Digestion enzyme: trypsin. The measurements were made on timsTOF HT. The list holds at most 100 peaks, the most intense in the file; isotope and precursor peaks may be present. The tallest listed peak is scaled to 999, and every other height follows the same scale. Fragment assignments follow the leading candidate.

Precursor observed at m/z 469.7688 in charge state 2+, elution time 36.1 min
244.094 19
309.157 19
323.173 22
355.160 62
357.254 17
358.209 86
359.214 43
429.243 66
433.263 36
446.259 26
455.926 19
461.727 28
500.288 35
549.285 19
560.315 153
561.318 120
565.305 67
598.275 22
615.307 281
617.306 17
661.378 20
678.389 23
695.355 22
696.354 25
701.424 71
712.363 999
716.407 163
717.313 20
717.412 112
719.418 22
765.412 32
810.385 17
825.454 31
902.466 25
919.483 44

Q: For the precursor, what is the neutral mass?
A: Take the m/z, subtract 1.00728, multiply what remains by 2, and you get 937.523 Da.

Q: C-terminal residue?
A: Lysine, symbol K.

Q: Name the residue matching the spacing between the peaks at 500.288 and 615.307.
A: The interval measures 115.019 and matches asparagine (N) with deamidation, residue mass 115.027.

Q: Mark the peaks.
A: 355.160 = internal PN[Deamidated]AA; 358.209 = y3; 359.214 = y3 13C; 429.243 = y4; 500.288 = y5; 598.275 = y6-NH3; 615.307 = y6; 678.389 = b7; 712.363 = y7; 825.454 = y8

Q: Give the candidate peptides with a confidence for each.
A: LLPN[Deamidated]AAPNK
Probability correct: 0.99
Runners-up: none in contention

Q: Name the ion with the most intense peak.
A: That's y7 at m/z 712.363, in other words the last 7 residues (PNAAPNK), charge 1+.

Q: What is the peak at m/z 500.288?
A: You are looking at y5 at m/z 500.288, which corresponds to the last 5 residues (AAPNK), charge 1+.

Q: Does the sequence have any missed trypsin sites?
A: Missed sites: 0.